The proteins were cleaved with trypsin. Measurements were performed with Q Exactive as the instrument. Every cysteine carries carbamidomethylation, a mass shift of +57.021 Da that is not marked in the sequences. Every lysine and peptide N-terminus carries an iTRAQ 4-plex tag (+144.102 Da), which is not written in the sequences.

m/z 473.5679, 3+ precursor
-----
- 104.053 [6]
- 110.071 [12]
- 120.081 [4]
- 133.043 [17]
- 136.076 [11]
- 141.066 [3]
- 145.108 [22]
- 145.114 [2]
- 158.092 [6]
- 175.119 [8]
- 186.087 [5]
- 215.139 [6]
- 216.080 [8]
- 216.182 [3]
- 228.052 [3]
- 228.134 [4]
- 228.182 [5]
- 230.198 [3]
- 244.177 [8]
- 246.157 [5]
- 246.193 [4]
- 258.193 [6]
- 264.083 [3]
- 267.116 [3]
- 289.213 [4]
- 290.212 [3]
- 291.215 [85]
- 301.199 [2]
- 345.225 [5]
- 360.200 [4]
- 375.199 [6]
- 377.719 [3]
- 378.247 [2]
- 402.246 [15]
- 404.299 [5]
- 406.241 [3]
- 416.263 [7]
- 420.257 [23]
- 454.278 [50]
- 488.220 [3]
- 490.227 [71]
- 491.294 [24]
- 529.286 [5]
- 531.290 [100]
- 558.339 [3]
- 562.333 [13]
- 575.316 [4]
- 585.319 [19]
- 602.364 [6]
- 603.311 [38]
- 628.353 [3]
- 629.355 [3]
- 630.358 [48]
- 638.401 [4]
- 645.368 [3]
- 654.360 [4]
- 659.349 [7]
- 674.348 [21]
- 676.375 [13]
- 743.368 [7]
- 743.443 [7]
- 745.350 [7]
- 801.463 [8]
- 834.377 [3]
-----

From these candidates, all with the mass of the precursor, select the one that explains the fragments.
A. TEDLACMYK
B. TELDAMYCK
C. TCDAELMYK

TEDLACMYK, candidate A. b and y ions that find a matching peak: 10 for A, 6 for B and 5 for C.

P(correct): 0.99
Explained peaks: 291.22 is y1; 454.28 is y2; 585.32 is y3; 745.35 is y4; 246.16 is b1; 375.20 is b2; 490.23 is b3; 603.31 is b4; 674.35 is b5; 834.38 is b6; 575.32 is a4; 104.05 is immonium M; 133.04 is immonium C(cam); 136.08 is immonium Y; 145.11 is tag ion